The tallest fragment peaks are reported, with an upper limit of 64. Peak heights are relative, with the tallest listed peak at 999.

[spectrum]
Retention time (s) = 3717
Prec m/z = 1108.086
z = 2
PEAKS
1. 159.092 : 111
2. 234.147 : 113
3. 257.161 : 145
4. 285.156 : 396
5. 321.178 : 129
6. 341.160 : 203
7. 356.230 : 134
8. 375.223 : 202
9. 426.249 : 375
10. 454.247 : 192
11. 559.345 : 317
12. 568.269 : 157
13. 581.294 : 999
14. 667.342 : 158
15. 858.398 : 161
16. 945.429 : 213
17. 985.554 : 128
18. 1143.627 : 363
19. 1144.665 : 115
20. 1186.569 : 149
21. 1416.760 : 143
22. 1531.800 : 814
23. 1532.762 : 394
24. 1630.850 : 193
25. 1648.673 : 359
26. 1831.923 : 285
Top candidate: GVGAVSNVDTTASAANAAVALVEK
Confidence: 90%
Competing matches: none found
Theoretical neutral mass: 2214.1492 Da; Backbone bonds with an ion: 9 of 23; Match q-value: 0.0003; Protein: Uncharacterized protein (BruAb1_1095, Q57D48); Protein positions: 133-156; Observed mass: 2214.157 Da; Stretches of unproven order: G1-A4, S6-N7, T10-A12, S13-A14, A15-V19, A20-L21, V22-K24
Fragment ions: 1531.800 (y16); 285.156 (b4); 1143.627 (y12); 559.345 (y5); 1831.923 (y19); 375.223 (y3); 1630.850 (y17); 667.342 (b8-NH3); 568.269 (b7-NH3); 257.161 (a4); 1416.760 (y15); 985.554 (y10)

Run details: This sample is of Brucella abortus origin. Proteolysis: trypsin. Spectrometer: Q Exactive.